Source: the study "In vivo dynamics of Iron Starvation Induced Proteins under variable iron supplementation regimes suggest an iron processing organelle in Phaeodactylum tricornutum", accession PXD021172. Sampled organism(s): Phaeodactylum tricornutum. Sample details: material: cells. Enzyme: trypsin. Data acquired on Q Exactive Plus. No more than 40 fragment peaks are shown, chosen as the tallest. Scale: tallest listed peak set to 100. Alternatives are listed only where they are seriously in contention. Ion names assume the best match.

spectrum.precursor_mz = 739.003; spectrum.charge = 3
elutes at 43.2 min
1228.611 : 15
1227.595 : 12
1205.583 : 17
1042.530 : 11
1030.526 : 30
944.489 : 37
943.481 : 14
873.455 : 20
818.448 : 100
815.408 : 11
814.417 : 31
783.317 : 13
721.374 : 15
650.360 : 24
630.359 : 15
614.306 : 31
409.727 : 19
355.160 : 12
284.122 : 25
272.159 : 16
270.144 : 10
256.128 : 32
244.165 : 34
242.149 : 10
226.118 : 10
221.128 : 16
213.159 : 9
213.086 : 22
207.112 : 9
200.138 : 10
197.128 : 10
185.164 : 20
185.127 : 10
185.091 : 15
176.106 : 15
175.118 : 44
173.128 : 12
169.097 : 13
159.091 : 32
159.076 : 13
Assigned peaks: 175.12 [y1 +R], 650.36 [y5], 818.45 [y7 +PA], 409.73 [y7++], 1030.53 [y9 +PD], 783.32 [b7], 270.14 [internal-PAT], 284.12 [internal-DPA], 159.09 [Imm-W]
Leading candidate: IGSHNNC[Carbamidomethyl]WSEPDPATFQVR (confidence 90%)
PTMs: carbamidomethylation on C7 | Molecular formula: C95H139N29O31S | Share of listed intensity explained: 36% | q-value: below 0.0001 | Measured neutral mass: 2213.987 Da | Residues whose order the peaks leave open: I1-C7, W8-E10, P11-D12, P13-A14, T15-V18